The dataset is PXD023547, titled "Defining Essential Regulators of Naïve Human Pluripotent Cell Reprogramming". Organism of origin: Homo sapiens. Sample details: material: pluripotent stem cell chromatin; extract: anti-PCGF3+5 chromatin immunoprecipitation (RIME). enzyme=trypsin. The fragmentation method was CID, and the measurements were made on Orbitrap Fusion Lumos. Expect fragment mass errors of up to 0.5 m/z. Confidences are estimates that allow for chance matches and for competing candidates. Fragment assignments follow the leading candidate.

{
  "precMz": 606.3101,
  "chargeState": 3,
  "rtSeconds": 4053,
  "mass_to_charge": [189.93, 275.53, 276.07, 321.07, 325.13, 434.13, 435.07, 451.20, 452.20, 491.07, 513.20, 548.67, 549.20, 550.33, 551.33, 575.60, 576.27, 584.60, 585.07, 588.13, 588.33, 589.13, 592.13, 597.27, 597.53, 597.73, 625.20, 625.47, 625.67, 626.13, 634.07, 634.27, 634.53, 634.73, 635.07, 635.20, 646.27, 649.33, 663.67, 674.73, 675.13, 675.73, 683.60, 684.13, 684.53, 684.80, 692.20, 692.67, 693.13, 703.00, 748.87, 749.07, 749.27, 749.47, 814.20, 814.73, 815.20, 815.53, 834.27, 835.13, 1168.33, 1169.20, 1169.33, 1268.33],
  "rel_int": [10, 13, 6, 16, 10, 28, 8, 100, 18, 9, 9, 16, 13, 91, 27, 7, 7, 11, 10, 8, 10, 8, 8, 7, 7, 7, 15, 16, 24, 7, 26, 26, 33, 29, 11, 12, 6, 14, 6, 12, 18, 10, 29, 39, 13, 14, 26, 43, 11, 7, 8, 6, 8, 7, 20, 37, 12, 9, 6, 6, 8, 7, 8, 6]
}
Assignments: 189.93 b1, 321.07 b2, 434.13 b3, 435.07 b3 isotope, 451.20 y1, 452.20 y1 isotope, 491.07 b4, 548.67 y8^2, 550.33 y2, 551.33 y2 isotope, 575.60 b11-H2O^2, 584.60 b11^2, 592.13 b5, 625.47 b12-H2O^2, 634.53 b12^2, 649.33 y3, 674.73 b13-H2O^2, 684.13 b13^2, 692.67 y11^2, 749.27 y12^2, 814.73 y13^2, 1168.33 b11, 1169.20 b11 isotope
Assignment: (ac)-M(ox)MLGTEGGEGFVVK(tmtpro)
Est. probability: 80%
Runners-up: (ac)-MM(ox)LGTEGGEGFVVK(tmtpro) (15%)
Observed mass: 1815.908 Da